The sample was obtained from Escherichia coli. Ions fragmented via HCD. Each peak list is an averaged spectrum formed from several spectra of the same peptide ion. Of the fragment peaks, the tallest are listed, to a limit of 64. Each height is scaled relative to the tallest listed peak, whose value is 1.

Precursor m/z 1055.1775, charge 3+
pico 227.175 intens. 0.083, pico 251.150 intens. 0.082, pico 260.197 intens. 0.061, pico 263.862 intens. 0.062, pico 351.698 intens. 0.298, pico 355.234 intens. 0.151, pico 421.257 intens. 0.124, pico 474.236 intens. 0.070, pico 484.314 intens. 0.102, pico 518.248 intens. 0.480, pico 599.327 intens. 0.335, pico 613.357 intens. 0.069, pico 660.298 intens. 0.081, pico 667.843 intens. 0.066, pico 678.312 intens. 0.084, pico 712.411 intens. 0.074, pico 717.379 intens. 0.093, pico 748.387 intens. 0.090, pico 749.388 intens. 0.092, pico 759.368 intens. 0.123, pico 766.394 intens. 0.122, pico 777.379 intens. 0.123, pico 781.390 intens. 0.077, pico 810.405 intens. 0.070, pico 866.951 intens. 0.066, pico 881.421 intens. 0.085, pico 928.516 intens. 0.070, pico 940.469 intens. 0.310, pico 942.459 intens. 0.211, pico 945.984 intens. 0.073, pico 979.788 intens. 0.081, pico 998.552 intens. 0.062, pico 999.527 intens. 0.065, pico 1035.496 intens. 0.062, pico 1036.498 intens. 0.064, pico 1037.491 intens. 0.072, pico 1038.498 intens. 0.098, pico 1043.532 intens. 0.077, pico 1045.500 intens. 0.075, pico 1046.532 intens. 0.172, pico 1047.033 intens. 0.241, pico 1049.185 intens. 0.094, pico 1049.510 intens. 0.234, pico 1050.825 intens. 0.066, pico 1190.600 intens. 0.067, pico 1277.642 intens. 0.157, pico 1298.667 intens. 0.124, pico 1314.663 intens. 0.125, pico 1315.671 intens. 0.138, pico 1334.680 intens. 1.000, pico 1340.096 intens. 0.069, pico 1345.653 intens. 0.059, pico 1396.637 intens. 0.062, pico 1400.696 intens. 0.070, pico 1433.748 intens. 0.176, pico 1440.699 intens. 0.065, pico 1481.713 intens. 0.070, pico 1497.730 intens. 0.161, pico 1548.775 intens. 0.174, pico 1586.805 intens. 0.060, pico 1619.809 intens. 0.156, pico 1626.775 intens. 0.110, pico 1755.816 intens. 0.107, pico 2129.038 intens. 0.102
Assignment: IIQIC(+57.02)GGLSDREMEAQVLDSMDLERER [about even]
Ion assignments:
pico 227.175 intens. 0.083 b2, pico 251.150 intens. 0.082 unknown, pico 260.197 intens. 0.061 unknown, pico 263.862 intens. 0.062 unknown, pico 351.698 intens. 0.298 y5++, pico 355.234 intens. 0.151 b3, pico 421.257 intens. 0.124 unknown, pico 474.236 intens. 0.070 unknown, pico 484.314 intens. 0.102 unknown, pico 518.248 intens. 0.480 y8++, pico 599.327 intens. 0.335 unknown, pico 613.357 intens. 0.069 unknown, pico 660.298 intens. 0.081 unknown, pico 667.843 intens. 0.066 unknown, pico 678.312 intens. 0.084 unknown, pico 712.411 intens. 0.074 unknown, pico 717.379 intens. 0.093 unknown, pico 748.387 intens. 0.090 unknown, pico 749.388 intens. 0.092 unknown, pico 759.368 intens. 0.123 unknown, pico 766.394 intens. 0.122 unknown, pico 777.379 intens. 0.123 unknown, pico 781.390 intens. 0.077 y13++, pico 810.405 intens. 0.070 unknown, pico 866.951 intens. 0.066 unknown, pico 881.421 intens. 0.085 unknown, pico 928.516 intens. 0.070 unknown, pico 940.469 intens. 0.310 unknown, pico 942.459 intens. 0.211 b17-NH3++, pico 945.984 intens. 0.073 unknown, pico 979.788 intens. 0.081 y25+++, pico 998.552 intens. 0.062 unknown, pico 999.527 intens. 0.065 unknown, pico 1035.496 intens. 0.062 y8, pico 1036.498 intens. 0.064 y8 isotope, pico 1037.491 intens. 0.072 y8 2nd isotope, pico 1038.498 intens. 0.098 unknown, pico 1043.532 intens. 0.077 unknown, pico 1045.500 intens. 0.075 unknown, pico 1046.532 intens. 0.172 unknown, pico 1047.033 intens. 0.241 unknown, pico 1049.185 intens. 0.094 unknown, pico 1049.510 intens. 0.234 precursor-NH3+++, pico 1050.825 intens. 0.066 unknown, pico 1190.600 intens. 0.067 unknown, pico 1277.642 intens. 0.157 unknown, pico 1298.667 intens. 0.124 unknown, pico 1314.663 intens. 0.125 unknown, pico 1315.671 intens. 0.138 unknown, pico 1334.680 intens. 1.000 unknown, pico 1340.096 intens. 0.069 y23-NH3++, pico 1345.653 intens. 0.059 y11-NH3, pico 1396.637 intens. 0.062 y24-NH3++, pico 1400.696 intens. 0.070 unknown, pico 1433.748 intens. 0.176 unknown, pico 1440.699 intens. 0.065 unknown, pico 1481.713 intens. 0.070 unknown, pico 1497.730 intens. 0.161 unknown, pico 1548.775 intens. 0.174 unknown, pico 1586.805 intens. 0.060 unknown, pico 1619.809 intens. 0.156 unknown, pico 1626.775 intens. 0.110 unknown, pico 1755.816 intens. 0.107 unknown, pico 2129.038 intens. 0.102 b19